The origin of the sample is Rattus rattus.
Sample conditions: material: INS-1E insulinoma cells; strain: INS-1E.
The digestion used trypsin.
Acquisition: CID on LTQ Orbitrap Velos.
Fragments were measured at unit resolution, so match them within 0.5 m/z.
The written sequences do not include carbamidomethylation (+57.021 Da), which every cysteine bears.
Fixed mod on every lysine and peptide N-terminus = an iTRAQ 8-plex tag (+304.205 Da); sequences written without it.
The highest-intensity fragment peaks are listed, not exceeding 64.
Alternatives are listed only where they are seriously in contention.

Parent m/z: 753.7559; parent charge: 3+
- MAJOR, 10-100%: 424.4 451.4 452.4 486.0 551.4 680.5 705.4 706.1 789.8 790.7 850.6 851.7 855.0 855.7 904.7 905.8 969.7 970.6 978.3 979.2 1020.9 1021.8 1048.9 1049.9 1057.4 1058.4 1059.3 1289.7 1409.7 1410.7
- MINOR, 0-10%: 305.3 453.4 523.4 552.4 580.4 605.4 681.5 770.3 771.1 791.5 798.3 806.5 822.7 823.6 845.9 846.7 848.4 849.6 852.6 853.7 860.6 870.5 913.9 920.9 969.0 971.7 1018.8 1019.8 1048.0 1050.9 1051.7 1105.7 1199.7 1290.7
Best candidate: FVEGLPINDFSREK - 0.99
Calculated mass: 2258.2520 Da | Error: -2.7 ppm | Explained intensity: 47% | Bonds covered: 8 of 13 | Protein: Malate dehydrogenase, cytoplasmic (Mdh1, O88989) | Location: 299-312 | Order not shown by the fragments: G4-L5, P6-I7, N8-D9, F10-R12
Matched peaks: y13++ 904.7, y11++ 790.7, b1+ 452.4, b5+ 850.6, y9++ 705.4, y5++ 486.0, b2+ 551.4, b3+ 680.5, y9+ 1409.7, y1+ 451.4, y5+ 970.6, b5+ isotope 851.7, y12++ 855.0, a1+ 424.4, y9+ isotope 1410.7, b9+ 1289.7, y4-NH3+ 806.5, b3+ isotope 681.5, b9+ isotope 1290.7, y7+ 1199.7, b2+ isotope 552.4, b1+ isotope 453.4, y5+ isotope 971.7, y2+ 580.4, a2+ 523.4